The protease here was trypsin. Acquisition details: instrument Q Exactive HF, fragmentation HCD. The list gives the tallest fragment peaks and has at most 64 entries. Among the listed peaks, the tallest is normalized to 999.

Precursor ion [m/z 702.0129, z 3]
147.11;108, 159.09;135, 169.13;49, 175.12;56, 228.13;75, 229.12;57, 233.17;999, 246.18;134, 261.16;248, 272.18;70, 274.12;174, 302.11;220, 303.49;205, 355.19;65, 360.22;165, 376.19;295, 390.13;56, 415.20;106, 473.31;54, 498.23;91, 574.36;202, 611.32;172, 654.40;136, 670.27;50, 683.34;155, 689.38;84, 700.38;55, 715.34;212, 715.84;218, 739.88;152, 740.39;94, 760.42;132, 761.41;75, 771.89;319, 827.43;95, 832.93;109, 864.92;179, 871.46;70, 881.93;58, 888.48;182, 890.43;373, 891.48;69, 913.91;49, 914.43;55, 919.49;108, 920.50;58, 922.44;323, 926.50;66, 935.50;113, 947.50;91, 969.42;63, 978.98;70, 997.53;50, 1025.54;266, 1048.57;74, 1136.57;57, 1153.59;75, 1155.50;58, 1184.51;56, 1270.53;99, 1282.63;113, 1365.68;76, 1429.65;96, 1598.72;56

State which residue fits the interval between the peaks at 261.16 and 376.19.
The spacing of 115.03 matches aspartate (D), whose residue mass is 115.03.

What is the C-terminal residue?
It is lysine (K).

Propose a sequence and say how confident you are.
FLDWIM[Oxidation]EQHQADTLNVK
Est. probability: 99%

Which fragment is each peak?
y1 147.11, imm. W 159.09, internal-LN 228.13, internal-LD 229.12, a2 233.17, y2 246.18, b2 261.16, internal-DW-CO 274.12, internal-DW 302.11, y3 360.22, b3 376.19, internal-LDW 415.20, y4 473.31, y5 574.36, y12-CH4SO^2 683.34, y6 689.38, y12^2 715.34, y12^2 isotope 715.84, y7 760.42, y13^2 771.89, y14-CH4SO^2 832.93, y14^2 864.92, y8-NH3 871.46, y8 888.48, y15-CH4SO^2 890.43, y15-NH3^2 913.91, y15^2 922.44, y16^2 978.98, y9 1025.54, y10-NH3 1136.57, y10 1153.59, y11 1282.63, y12-CH4SO 1365.68, y12 1429.65

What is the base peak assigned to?
Peak m/z 233.17 -> a2: the first 2 residues (FL), charge 1+, minus CO.

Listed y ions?
y1, y2, y3, y4, y5, y6, y7, y8, y9, y10, y11, y12, y13, y14, y15 and y16.